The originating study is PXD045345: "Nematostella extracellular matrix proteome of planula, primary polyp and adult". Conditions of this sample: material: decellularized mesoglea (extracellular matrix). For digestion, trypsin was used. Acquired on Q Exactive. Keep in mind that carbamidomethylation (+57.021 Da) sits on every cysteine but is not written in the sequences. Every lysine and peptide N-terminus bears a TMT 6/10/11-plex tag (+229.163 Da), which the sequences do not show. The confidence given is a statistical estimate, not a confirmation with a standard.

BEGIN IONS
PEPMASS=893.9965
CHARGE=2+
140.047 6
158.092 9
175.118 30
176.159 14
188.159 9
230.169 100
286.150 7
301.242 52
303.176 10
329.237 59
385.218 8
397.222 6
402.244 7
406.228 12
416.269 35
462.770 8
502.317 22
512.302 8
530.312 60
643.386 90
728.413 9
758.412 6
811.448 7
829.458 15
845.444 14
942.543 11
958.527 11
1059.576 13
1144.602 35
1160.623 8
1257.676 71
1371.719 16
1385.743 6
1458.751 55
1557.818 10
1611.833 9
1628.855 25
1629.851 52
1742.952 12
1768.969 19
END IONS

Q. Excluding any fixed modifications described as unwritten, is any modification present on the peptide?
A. The answer is no.

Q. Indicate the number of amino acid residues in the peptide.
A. Peptide length = 15 residues.

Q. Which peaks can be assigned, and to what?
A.
175.118 y1+ +R
303.176 y3+ +GA
402.244 y4+ +V
643.386 y6+ +LQ
758.412 y7+ +D
845.444 y8+ +S
958.527 y9+ +L
1059.576 y10+ +T
1160.623 y11+ +T
1371.719 y13+ +NP
1458.751 y14+ +S
329.237 b1+ +V
416.269 b2+ +S
530.312 b3+ +N
728.413 b5+ +PT
829.458 b6+ +T
942.543 b7+ +L
1144.602 b9+ +SD
1257.676 b10+ +L
1385.743 b11+ +Q
158.092 y1-NH3+
286.150 y3-NH3+
385.218 y4-NH3+
512.302 b3-H2O+
811.448 b6-H2O+
301.242 a1+
502.317 a3+
230.169 tag ion

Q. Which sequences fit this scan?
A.
1. VSNPTTLSDLQVGAR [99%]

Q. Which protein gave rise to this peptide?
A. Formimidoyltransferase-cyclodeaminase (NEMVEDRAFT_v1g162049, A7RRV9), residues 502 to 516.